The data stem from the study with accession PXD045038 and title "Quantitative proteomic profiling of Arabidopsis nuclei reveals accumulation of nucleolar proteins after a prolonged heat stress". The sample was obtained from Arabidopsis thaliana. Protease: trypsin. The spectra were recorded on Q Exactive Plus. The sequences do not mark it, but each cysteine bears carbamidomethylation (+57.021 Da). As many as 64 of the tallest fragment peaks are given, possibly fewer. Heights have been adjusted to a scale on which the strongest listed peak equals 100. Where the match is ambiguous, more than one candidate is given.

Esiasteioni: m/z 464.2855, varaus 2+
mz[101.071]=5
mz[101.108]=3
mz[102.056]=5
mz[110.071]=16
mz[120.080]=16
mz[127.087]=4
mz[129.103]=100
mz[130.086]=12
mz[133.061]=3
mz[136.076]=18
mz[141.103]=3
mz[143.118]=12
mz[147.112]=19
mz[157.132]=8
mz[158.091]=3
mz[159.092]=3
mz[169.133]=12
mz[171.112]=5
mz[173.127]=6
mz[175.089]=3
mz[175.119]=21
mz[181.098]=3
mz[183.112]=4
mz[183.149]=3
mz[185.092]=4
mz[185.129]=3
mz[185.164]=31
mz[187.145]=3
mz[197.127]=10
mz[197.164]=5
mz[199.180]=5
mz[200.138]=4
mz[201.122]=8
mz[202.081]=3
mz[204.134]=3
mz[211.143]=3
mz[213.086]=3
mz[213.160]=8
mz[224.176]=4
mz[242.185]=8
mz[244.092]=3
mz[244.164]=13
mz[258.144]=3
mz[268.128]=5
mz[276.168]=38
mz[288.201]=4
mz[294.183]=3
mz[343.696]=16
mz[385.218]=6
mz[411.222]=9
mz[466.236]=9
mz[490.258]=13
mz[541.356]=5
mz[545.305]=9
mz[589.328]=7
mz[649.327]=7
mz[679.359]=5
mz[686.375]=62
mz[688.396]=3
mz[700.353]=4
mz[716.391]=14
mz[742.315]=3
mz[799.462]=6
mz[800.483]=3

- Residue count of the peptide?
  A total of 8 residues.

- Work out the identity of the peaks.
  * 175.12 = y1 +R
* 276.17 = y2 +T
* 490.26 = y4 +VD
* 589.33 = y5 +V
* 686.38 = y6 +P
* 343.70 = y6(2+)
* 799.46 = y7 +L
* 242.19 = b2 +KL
* 158.09 = y1-NH3
* 224.18 = b2-H2O
* 211.14 = b4-NH3(2+)
* 101.11 = a1
* 411.22 = int PVVD

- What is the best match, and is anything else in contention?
  KLPVVDTR, 99%

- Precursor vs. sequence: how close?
  Computed m/z 464.2847, giving +1.6 ppm error.

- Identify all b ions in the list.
  b2.

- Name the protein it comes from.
  (thale cress) hypothetical protein (AT9943_LOCUS474, A0A7G2DQU3), residues 112 to 119 (shared; other genes: 4).